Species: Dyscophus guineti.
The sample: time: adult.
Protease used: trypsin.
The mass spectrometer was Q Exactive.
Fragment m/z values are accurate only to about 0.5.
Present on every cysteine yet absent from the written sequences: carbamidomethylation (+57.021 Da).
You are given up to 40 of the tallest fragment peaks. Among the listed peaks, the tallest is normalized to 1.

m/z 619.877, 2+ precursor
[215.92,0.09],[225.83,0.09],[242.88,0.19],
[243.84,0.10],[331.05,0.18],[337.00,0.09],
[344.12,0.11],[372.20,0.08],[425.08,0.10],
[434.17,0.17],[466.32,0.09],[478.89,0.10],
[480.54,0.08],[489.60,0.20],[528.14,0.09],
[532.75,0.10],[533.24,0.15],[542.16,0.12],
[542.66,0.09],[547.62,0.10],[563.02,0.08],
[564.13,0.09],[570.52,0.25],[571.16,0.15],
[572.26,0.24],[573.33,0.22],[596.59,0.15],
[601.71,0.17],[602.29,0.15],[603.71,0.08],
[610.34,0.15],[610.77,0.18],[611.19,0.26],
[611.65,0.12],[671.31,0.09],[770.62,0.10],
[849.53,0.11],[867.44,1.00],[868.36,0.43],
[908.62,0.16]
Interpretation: VGSQPVVIKSPK
Match confidence: 0.99
Runners-up: n/a
Modifications: none
Molecular formula: C56H99N15O16
Calculated monoisotopic mass: 1237.7394 Da
Bond coverage: 5 of 11
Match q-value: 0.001
Protein: PRIT domain-containing protein (A0AAU7BBB6)
Position in protein: 2710-2721
Precursor neutral mass: 1237.739 Da
Annotated peaks:
a3 215.92
y3 331.05
a4 344.12
b4 372.20
y8^2 434.17
y11^2 570.52
y5 572.26
precursor-18^2 610.77
y6 671.31
y8 867.44
y8+i 868.36
b9 908.62